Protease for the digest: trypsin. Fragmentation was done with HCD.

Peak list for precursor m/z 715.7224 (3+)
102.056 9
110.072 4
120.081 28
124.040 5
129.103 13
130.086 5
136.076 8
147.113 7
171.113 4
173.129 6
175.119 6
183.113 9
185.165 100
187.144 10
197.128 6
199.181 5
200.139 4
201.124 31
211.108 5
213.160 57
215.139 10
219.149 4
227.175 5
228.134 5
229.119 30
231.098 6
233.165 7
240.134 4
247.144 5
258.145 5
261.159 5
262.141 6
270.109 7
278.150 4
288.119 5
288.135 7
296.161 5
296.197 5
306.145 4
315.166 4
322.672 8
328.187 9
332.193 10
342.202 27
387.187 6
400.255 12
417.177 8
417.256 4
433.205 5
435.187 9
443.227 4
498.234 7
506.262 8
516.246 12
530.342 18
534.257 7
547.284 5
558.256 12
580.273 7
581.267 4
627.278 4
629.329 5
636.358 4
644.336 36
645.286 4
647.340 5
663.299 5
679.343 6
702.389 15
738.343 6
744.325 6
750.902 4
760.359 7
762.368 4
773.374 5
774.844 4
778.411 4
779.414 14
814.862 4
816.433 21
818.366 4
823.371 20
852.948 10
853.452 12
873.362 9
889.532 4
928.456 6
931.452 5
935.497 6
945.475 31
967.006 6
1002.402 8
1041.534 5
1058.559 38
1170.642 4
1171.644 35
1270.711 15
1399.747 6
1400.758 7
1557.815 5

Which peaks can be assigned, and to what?
102.056	immonium E
120.081	immonium F
129.103	y1-H2O
130.086	y1-NH3
147.113	y1
185.165	a2
199.181	internal LL-CO
200.139	internal IN-CO
201.124	internal VE-CO
211.108	internal VE-H2O
213.160	b2
219.149	internal VF-CO
227.175	internal LL
228.134	internal IN
229.119	internal VE
231.098	internal TE
247.144	internal VF
270.109	internal GTE-H2O
288.119	internal GTE
288.135	internal FGT-H2O
306.145	internal FGT
328.187	internal VEV
342.202	b3
387.187	internal GTEV
417.256	y3
433.205	internal EVFG
435.187	internal FGTE
530.342	y4
702.389	y6
750.902	y13²⁺
779.414	y14²⁺
816.433	y7
852.948	y15²⁺
853.452	y15²⁺ M+1
928.456	y8-NH3
945.475	y8
967.006	y17²⁺
1041.534	y9-NH3
1058.559	y9
1171.644	y10
1270.711	y11
1399.747	y12
1400.758	y12 M+1
1557.815	y14

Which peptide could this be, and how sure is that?
IVEVFGTEVLLENGDINRK
Confidence: 99%
Alternatives: none close